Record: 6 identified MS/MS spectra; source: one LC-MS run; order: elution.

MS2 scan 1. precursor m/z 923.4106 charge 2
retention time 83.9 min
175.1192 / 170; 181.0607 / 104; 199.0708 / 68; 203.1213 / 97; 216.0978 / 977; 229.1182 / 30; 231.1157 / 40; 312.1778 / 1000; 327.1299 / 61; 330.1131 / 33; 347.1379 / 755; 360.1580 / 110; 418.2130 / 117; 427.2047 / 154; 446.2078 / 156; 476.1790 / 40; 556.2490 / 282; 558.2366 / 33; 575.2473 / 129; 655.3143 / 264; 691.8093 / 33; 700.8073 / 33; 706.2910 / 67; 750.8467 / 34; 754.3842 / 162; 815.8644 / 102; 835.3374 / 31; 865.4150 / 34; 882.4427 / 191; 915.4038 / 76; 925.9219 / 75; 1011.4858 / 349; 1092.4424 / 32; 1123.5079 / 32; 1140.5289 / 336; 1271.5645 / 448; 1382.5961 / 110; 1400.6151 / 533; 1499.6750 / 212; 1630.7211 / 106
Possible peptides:
1. SQMVEMEEQVVEDHR, probability 99%
Mass error: +1.8 ppm | Matched intensity: 94%
Matched peaks:
175.1192 / 170 = y1; 181.0607 / 104 = ?; 199.0708 / 68 = b2-NH3; 203.1213 / 97 = int MV-CO; 216.0978 / 977 = b2; 229.1182 / 30 = int VE; 231.1157 / 40 = int MV; 312.1778 / 1000 = y2; 327.1299 / 61 = ?; 330.1131 / 33 = b3-NH3; 347.1379 / 755 = b3; 360.1580 / 110 = int MVE; 418.2130 / 117 = a4; 427.2047 / 154 = y3; 446.2078 / 156 = b4; 476.1790 / 40 = ?; 556.2490 / 282 = y4; 558.2366 / 33 = ?; 575.2473 / 129 = b5; 655.3143 / 264 = y5; 691.8093 / 33 = y11-H2O^2; 700.8073 / 33 = y11^2; 706.2910 / 67 = b6; 750.8467 / 34 = ?; 754.3842 / 162 = y6; 815.8644 / 102 = y13^2; 835.3374 / 31 = b7; 865.4150 / 34 = y7-NH3; 882.4427 / 191 = y7; 915.4038 / 76 = ?; 925.9219 / 75 = ?; 1011.4858 / 349 = y8; 1092.4424 / 32 = b9; 1123.5079 / 32 = y9-NH3; 1140.5289 / 336 = y9; 1271.5645 / 448 = y10; 1382.5961 / 110 = y11-H2O; 1400.6151 / 533 = y11; 1499.6750 / 212 = y12; 1630.7211 / 106 = y13

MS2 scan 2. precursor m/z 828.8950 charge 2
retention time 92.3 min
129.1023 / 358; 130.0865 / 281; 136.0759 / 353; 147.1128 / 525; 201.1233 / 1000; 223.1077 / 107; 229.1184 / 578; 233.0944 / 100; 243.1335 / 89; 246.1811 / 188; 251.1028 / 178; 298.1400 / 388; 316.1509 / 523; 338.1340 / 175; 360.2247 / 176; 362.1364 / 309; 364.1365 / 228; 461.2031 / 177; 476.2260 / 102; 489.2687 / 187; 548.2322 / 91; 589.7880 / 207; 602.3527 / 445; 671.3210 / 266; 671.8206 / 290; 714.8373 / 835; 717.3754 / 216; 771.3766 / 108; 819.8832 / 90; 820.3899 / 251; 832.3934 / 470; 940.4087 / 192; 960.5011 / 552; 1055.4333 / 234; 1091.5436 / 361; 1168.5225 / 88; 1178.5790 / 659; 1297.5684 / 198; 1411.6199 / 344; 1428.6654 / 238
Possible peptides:
1. DLSYSMKDDLENVK, probability 99%
Mass error: +2.5 ppm | Matched intensity: 95%
Matched peaks:
129.1023 / 358 = y1-H2O; 130.0865 / 281 = y1-NH3; 136.0759 / 353 = immonium Y; 147.1128 / 525 = y1; 201.1233 / 1000 = a2; 223.1077 / 107 = int SY-CO; 229.1184 / 578 = b2; 233.0944 / 100 = int SY-H2O; 243.1335 / 89 = int LE; 246.1811 / 188 = y2; 251.1028 / 178 = int SY; 298.1400 / 388 = b3-H2O; 316.1509 / 523 = b3; 338.1340 / 175 = int SYS; 360.2247 / 176 = y3; 362.1364 / 309 = ?; 364.1365 / 228 = ?; 461.2031 / 177 = b4-H2O; 476.2260 / 102 = ?; 489.2687 / 187 = y4; 548.2322 / 91 = b5-H2O; 589.7880 / 207 = y10^2; 602.3527 / 445 = y5; 671.3210 / 266 = y11^2; 671.8206 / 290 = y11^2+i; 714.8373 / 835 = y12^2; 717.3754 / 216 = y6; 771.3766 / 108 = y13^2; 819.8832 / 90 = p-H2O^2; 820.3899 / 251 = p-NH3^2; 832.3934 / 470 = y7; 940.4087 / 192 = b8; 960.5011 / 552 = y8; 1055.4333 / 234 = b9; 1091.5436 / 361 = y9; 1168.5225 / 88 = b10; 1178.5790 / 659 = y10; 1297.5684 / 198 = b11; 1411.6199 / 344 = b12; 1428.6654 / 238 = y12

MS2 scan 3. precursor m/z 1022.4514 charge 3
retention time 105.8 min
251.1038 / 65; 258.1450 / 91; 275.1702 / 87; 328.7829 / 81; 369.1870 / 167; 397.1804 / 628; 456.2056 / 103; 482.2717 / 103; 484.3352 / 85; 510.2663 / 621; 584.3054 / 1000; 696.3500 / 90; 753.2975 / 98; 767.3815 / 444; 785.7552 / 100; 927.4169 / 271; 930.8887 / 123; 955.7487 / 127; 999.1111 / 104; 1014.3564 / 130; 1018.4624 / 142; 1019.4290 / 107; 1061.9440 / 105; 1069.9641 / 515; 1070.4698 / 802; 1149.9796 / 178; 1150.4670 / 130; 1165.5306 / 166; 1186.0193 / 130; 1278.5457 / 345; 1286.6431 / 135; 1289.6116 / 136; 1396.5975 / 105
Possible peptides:
1. TTGHIWAC(+57.02)PPSEGDDYIFHC(+57.02)HPPDQK, probability 90%
Mass error: +3.0 ppm | Matched intensity: 75%
Matched peaks:
251.1038 / 65 = ?; 258.1450 / 91 = y2-NH3; 275.1702 / 87 = y2; 328.7829 / 81 = ?; 369.1870 / 167 = a4; 397.1804 / 628 = b4; 456.2056 / 103 = ?; 482.2717 / 103 = a5; 484.3352 / 85 = ?; 510.2663 / 621 = b5; 584.3054 / 1000 = y5; 696.3500 / 90 = b6; 753.2975 / 98 = ?; 767.3815 / 444 = b7; 785.7552 / 100 = ?; 927.4169 / 271 = b8; 930.8887 / 123 = ?; 955.7487 / 127 = ?; 999.1111 / 104 = ?; 1014.3564 / 130 = ?; 1018.4624 / 142 = y8; 1019.4290 / 107 = ?; 1061.9440 / 105 = ?; 1069.9641 / 515 = y18^2; 1070.4698 / 802 = y18^2+i; 1149.9796 / 178 = y19^2; 1150.4670 / 130 = ?; 1165.5306 / 166 = y9; 1186.0193 / 130 = ?; 1278.5457 / 345 = y21^2; 1286.6431 / 135 = ?; 1289.6116 / 136 = ?; 1396.5975 / 105 = ?

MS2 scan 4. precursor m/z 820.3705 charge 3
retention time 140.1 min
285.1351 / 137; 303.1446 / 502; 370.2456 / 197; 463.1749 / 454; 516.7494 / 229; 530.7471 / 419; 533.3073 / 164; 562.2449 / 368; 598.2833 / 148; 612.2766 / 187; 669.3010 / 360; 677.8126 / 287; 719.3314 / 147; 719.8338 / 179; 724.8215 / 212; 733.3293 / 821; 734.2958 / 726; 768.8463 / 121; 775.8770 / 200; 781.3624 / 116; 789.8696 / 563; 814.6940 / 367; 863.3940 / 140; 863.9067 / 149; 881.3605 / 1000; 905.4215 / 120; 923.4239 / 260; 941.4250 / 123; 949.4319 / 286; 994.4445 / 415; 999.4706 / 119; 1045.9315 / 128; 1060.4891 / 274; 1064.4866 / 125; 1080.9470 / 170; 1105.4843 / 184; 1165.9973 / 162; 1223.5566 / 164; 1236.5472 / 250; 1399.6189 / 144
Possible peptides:
1. KGLAYC(+57.02)ETHYNQLFGDVC(+57.02)FH, probability 99%
Mass error: +2.5 ppm | Matched intensity: 82%
Matched peaks:
285.1351 / 137 = y2-H2O; 303.1446 / 502 = y2; 370.2456 / 197 = b4; 463.1749 / 454 = y3; 516.7494 / 229 = ?; 530.7471 / 419 = b9^2; 533.3073 / 164 = b5; 562.2449 / 368 = y4; 598.2833 / 148 = ?; 612.2766 / 187 = b10^2; 669.3010 / 360 = b11^2; 677.8126 / 287 = ?; 719.3314 / 147 = ?; 719.8338 / 179 = ?; 724.8215 / 212 = b12-NH3^2; 733.3293 / 821 = b12^2; 734.2958 / 726 = y6; 768.8463 / 121 = y12^2; 775.8770 / 200 = ?; 781.3624 / 116 = b13-NH3^2; 789.8696 / 563 = b13^2; 814.6940 / 367 = p-NH3^3; 863.3940 / 140 = ?; 863.9067 / 149 = ?; 881.3605 / 1000 = y7; 905.4215 / 120 = b8-H2O; 923.4239 / 260 = b8; 941.4250 / 123 = ?; 949.4319 / 286 = b16^2; 994.4445 / 415 = y8; 999.4706 / 119 = ?; 1045.9315 / 128 = ?; 1060.4891 / 274 = b9; 1064.4866 / 125 = ?; 1080.9470 / 170 = y17^2; 1105.4843 / 184 = y9-NH3; 1165.9973 / 162 = y19^2; 1223.5566 / 164 = b10; 1236.5472 / 250 = y10; 1399.6189 / 144 = y11

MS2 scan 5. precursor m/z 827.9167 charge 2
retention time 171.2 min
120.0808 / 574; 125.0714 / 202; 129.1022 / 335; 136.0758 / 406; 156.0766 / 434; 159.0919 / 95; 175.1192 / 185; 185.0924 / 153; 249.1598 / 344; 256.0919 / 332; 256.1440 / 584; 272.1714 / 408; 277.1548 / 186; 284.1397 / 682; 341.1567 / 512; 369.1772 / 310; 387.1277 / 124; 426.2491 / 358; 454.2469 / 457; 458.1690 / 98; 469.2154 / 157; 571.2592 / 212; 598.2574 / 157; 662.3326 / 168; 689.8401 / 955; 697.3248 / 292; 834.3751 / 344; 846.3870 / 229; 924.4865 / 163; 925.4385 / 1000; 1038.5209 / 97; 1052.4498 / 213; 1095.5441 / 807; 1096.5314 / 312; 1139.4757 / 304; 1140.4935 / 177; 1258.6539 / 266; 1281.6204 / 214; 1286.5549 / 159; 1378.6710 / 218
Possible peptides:
1. LYPWGIVEVENQAH, probability 99%
Mass error: +2.3 ppm | Matched intensity: 54%
Matched peaks:
120.0808 / 574 = ?; 125.0714 / 202 = ?; 129.1022 / 335 = ?; 136.0758 / 406 = immonium Y; 156.0766 / 434 = y1; 159.0919 / 95 = immonium W; 175.1192 / 185 = ?; 185.0924 / 153 = ?; 249.1598 / 344 = a2; 256.0919 / 332 = ?; 256.1440 / 584 = int PW-CO; 272.1714 / 408 = ?; 277.1548 / 186 = b2; 284.1397 / 682 = int PW; 341.1567 / 512 = ?; 369.1772 / 310 = ?; 387.1277 / 124 = ?; 426.2491 / 358 = ?; 454.2469 / 457 = int PWGI; 458.1690 / 98 = ?; 469.2154 / 157 = y4; 571.2592 / 212 = ?; 598.2574 / 157 = y5; 662.3326 / 168 = ?; 689.8401 / 955 = y12^2; 697.3248 / 292 = y6; 834.3751 / 344 = ?; 846.3870 / 229 = ?; 924.4865 / 163 = ?; 925.4385 / 1000 = y8; 1038.5209 / 97 = y9; 1052.4498 / 213 = ?; 1095.5441 / 807 = y10; 1096.5314 / 312 = ?; 1139.4757 / 304 = ?; 1140.4935 / 177 = ?; 1258.6539 / 266 = ?; 1281.6204 / 214 = y11; 1286.5549 / 159 = ?; 1378.6710 / 218 = y12

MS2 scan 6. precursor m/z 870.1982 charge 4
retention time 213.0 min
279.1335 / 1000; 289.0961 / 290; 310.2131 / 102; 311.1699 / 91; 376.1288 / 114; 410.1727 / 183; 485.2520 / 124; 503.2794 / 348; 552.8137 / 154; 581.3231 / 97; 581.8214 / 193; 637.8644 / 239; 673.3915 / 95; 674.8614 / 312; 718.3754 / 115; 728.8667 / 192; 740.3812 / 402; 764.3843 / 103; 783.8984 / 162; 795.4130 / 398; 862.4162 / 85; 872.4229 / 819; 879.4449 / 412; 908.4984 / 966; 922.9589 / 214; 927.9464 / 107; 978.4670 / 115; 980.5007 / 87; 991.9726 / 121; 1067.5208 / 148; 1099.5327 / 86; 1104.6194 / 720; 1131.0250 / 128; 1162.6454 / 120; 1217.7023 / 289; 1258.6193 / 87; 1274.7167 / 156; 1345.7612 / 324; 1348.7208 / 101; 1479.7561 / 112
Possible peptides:
1. IFSHPNVLPVLGAC(+57.02)QSPPAPHPTLITHWMPY, probability 90%
Mass error: +3.2 ppm | Matched intensity: 65%
Matched peaks:
279.1335 / 1000 = y2; 289.0961 / 290 = int C(+57.02)Q; 310.2131 / 102 = int VLP; 311.1699 / 91 = int PNV; 376.1288 / 114 = int C(+57.02)QS; 410.1727 / 183 = y3; 485.2520 / 124 = b4; 503.2794 / 348 = b9^2; 552.8137 / 154 = b10^2; 581.3231 / 97 = ?; 581.8214 / 193 = ?; 637.8644 / 239 = b12^2; 673.3915 / 95 = ?; 674.8614 / 312 = ?; 718.3754 / 115 = ?; 728.8667 / 192 = ?; 740.3812 / 402 = ?; 764.3843 / 103 = ?; 783.8984 / 162 = ?; 795.4130 / 398 = b7; 862.4162 / 85 = ?; 872.4229 / 819 = ?; 879.4449 / 412 = y15^2; 908.4984 / 966 = b8; 922.9589 / 214 = y16^2; 927.9464 / 107 = ?; 978.4670 / 115 = y17-NH3^2; 980.5007 / 87 = ?; 991.9726 / 121 = ?; 1067.5208 / 148 = ?; 1099.5327 / 86 = ?; 1104.6194 / 720 = b10; 1131.0250 / 128 = y20^2; 1162.6454 / 120 = ?; 1217.7023 / 289 = b11; 1258.6193 / 87 = y10; 1274.7167 / 156 = b12; 1345.7612 / 324 = b13; 1348.7208 / 101 = ?; 1479.7561 / 112 = ?

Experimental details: Sample source (organism): Homo sapiens. Conditions of this sample: material: peripheral blood mononuclear cell nuclear extract; treatment: none (nuclear proteome); extract: nuclear extract, FASP digest; method: label-free, SAX fractionation; fraction: SAX pH 4. Dissociation method: HCD.